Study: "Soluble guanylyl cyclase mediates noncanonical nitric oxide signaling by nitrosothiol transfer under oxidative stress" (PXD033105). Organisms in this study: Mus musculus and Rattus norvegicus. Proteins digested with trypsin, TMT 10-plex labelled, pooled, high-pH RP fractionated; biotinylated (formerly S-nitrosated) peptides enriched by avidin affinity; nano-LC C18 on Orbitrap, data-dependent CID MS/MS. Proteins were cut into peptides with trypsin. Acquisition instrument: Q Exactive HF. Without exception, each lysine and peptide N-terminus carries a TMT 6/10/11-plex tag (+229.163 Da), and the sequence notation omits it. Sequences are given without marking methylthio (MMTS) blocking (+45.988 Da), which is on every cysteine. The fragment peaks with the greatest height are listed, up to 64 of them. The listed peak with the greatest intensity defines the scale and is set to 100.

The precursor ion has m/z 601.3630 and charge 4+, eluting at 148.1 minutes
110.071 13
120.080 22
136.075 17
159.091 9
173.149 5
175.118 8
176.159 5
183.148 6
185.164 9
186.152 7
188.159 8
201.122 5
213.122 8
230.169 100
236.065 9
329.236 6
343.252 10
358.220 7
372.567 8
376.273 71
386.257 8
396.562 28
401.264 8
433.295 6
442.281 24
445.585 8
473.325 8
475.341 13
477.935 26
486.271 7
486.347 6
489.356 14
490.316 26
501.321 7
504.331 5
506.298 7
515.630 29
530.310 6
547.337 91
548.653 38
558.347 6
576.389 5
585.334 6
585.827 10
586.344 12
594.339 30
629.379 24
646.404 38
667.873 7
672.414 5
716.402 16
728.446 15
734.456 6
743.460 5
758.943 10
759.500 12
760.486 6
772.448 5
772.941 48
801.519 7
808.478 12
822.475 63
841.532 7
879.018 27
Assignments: 230.169: intact tag, 547.337: y3, 376.273: y1, 822.475: b10++, 772.941: b9++, 548.653: b10+++, 646.404: y4, 594.339: b6++, 515.630: b9+++, 396.562: b6+++, 879.018: b11++, 477.935: b8+++, 490.316: y2, 629.379: y4-NH3, 120.080: immonium F, 716.402: b8++, 586.344: b11+++, 585.827: b6-NH3++, 445.585: b7+++, 401.264: b3++, 358.220: b5+++, 667.873: b7++, 841.532: y6-NH3, 801.519: b3, 585.334: b6-H2O++, 329.236: b1, 530.310: y3-NH3
First choice: VKDRDDFPIVLVGNK 99%
Mods: only the fixed ones
Elemental formula: C101[13C]12H187N24[15N]3O29
Calculated mass: 2401.4302 Da
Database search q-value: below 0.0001
Measured neutral mass: 2401.423 Da